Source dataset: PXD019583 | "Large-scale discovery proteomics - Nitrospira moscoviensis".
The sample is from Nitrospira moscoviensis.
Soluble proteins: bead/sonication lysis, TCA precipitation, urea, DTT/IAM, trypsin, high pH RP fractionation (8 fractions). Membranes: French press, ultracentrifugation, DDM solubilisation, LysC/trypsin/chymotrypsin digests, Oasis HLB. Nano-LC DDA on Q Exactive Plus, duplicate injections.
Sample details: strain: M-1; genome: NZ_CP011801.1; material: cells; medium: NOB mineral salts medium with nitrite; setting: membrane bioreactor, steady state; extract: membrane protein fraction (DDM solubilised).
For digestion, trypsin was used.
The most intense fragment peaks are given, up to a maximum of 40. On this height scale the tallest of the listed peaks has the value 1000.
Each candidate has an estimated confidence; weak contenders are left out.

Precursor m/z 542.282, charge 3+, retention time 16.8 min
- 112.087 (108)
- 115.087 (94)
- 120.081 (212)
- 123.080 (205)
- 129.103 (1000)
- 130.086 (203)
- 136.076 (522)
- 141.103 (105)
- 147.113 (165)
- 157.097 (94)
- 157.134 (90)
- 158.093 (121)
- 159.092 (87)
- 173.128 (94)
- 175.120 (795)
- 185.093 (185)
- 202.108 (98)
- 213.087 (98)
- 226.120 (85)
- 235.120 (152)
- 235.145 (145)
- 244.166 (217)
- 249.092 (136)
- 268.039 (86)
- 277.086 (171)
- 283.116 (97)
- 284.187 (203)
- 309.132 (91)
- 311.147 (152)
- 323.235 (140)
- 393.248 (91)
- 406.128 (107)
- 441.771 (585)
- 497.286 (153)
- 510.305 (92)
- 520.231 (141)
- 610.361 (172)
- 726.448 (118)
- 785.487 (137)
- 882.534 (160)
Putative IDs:
#1 M(ox)EESIHPPMIIRR, probability 99%
Monoisotopic mass: 1623.8225 Da; Share of listed intensity explained: 36%; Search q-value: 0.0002; Taxon: Nitrospira moscoviensis; Residues the ladder does not order: M1-E2, S4-I5, P8-R12
Fragment assignments:
- 112.087 (108) (imm(R-NH3))
- 115.087 (94) (unknown)
- 120.081 (212) (unknown)
- 123.080 (205) (unknown)
- 129.103 (1000) (unknown)
- 130.086 (203) (unknown)
- 136.076 (522) (unknown)
- 141.103 (105) (unknown)
- 147.113 (165) (unknown)
- 157.097 (94) (unknown)
- 157.134 (90) (unknown)
- 158.093 (121) (y1-NH3)
- 159.092 (87) (unknown)
- 173.128 (94) (unknown)
- 175.120 (795) (y1)
- 185.093 (185) (unknown)
- 202.108 (98) (unknown)
- 213.087 (98) (b2-CH4SO)
- 226.120 (85) (unknown)
- 235.120 (152) (unknown)
- 235.145 (145) (unknown)
- 244.166 (217) (unknown)
- 249.092 (136) (a2)
- 268.039 (86) (unknown)
- 277.086 (171) (b2)
- 283.116 (97) (unknown)
- 284.187 (203) (unknown)
- 309.132 (91) (unknown)
- 311.147 (152) (unknown)
- 323.235 (140) (unknown)
- 393.248 (91) (y6 2+)
- 406.128 (107) (b3)
- 441.771 (585) (y7 2+)
- 497.286 (153) (unknown)
- 510.305 (92) (y8 2+)
- 520.231 (141) (unknown)
- 610.361 (172) (y10 2+)
- 726.448 (118) (unknown)
- 785.487 (137) (y6)
- 882.534 (160) (y7)